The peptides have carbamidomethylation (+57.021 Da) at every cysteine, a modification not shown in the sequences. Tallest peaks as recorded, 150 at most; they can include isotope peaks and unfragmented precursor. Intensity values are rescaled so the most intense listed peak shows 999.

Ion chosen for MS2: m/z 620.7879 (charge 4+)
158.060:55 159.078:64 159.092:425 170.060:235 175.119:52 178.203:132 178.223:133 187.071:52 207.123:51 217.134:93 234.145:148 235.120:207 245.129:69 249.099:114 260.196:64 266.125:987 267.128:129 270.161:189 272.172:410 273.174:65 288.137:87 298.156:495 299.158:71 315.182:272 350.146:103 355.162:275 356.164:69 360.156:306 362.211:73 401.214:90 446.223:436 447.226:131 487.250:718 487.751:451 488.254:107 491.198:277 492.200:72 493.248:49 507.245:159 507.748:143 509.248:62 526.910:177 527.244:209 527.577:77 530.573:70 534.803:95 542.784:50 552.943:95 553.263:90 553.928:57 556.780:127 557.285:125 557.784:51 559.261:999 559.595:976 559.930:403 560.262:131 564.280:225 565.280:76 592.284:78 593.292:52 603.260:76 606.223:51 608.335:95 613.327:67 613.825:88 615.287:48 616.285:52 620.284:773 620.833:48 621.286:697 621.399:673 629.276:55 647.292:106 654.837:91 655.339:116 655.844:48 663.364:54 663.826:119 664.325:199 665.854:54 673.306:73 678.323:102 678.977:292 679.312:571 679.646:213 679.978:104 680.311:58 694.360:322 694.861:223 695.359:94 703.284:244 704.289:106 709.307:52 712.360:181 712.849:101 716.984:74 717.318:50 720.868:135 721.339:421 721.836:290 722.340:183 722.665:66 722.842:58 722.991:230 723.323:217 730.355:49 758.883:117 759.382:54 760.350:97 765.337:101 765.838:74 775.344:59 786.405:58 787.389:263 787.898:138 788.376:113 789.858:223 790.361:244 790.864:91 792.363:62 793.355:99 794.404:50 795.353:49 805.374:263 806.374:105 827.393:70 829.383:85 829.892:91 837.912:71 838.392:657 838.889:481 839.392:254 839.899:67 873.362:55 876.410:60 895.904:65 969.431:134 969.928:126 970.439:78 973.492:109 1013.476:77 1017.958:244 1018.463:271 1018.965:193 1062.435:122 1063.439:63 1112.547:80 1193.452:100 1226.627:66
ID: WKMPFDPHDTHDSRFYWSK (prob. 99%)
PTMs: none; Chemical formula: C116H154N30O30S; Bonds covered: 11 of 18; Neutral mass: 2479.122 Da
Labelled peaks: [(159.09, "imm W"), (234.15, "y2"), (298.16, "b2-NH3"), (299.16, "b2-NH3 M+1"), (315.18, "b2"), (350.15, "internal DPH"), (360.16, "internal PFD"), (446.22, "b3"), (447.23, "b3 M+1"), (487.25, "y7++"), (487.75, "y7++ M+1"), (488.25, "y7++ M+2"), (491.20, "internal MPFD"), (492.20, "internal MPFD M+1"), (526.91, "y12+++"), (527.24, "y12+++ M+1"), (527.58, "y12+++ M+2"), (559.26, "y13+++"), (559.60, "y13+++ M+1"), (559.93, "y13+++ M+2"), (560.26, "y13+++ M+3"), (565.28, "y4-H2O"), (616.29, "precursor-H2O++++"), (663.83, "y10++"), (678.98, "y16+++"), (679.31, "y16+++ M+1"), (679.65, "y16+++ M+2"), (679.98, "y16+++ M+3"), (703.28, "internal PHDTHD"), (704.29, "internal PHDTHD M+1"), (712.36, "y5-H2O"), (721.34, "y11++"), (721.84, "y11++ M+1"), (722.34, "y11++ M+2"), (722.67, "y17+++"), (722.84, "y11++ M+3"), (730.36, "y5"), (789.86, "y12++"), (790.36, "y12++ M+1"), (790.86, "y12++ M+2"), (805.37, "b6"), (806.37, "b6 M+1"), (829.38, "y13-H2O++"), (829.89, "y13-H2O++ M+1"), (838.39, "y13++"), (838.89, "y13++ M+1"), (839.39, "y13++ M+2"), (839.90, "y13++ M+3"), (895.90, "y14++"), (969.43, "y15++"), (969.93, "y15++ M+1"), (973.49, "y7"), (1017.96, "y16++"), (1018.46, "y16++ M+1"), (1018.97, "y16++ M+2")]
Probably mixed in: DQTIRFDHVITNMNNNYEPR (4+), giving y1 175.12, y2 272.17, y3 401.21, y4 564.28, y5 678.32, y6 792.36, b9 1112.55

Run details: The sample material stems from Macaca mulatta. Sample details: material: depleted plasma; health: cortical injury of primary motor cortex; time: 14 days after injury (before second infusion). Digest: trypsin. The spectra come from Orbitrap Fusion Lumos, and fragmentation was by HCD.